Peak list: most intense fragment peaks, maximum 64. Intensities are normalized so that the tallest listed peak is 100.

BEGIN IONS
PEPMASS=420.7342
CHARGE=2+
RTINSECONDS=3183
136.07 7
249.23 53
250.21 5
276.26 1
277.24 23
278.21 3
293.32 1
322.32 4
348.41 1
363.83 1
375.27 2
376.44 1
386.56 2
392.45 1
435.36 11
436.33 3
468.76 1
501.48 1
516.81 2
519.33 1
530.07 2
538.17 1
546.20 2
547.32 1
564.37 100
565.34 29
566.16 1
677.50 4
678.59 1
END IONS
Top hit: EFAKAFK [75%]
Neutral mass: 839.454 Da
Annotation: {"249.23": "a2", "277.24": "b2", "564.37": "y5", "565.34": "y5+i", "677.50": "b6-NH3", "678.59": "b6-NH3+i"}

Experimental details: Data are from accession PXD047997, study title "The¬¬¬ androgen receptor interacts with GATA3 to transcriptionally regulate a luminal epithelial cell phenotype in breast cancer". The biological material was derived from Homo sapiens. Experimental condition: material: breast cancer cell line chromatin; extract: chromatin immunoprecipitation (RIME). Protease: trypsin. MS/MS on LTQ Orbitrap Velos, fragmentation by CID. Fragment m/z values are accurate only to about 0.5.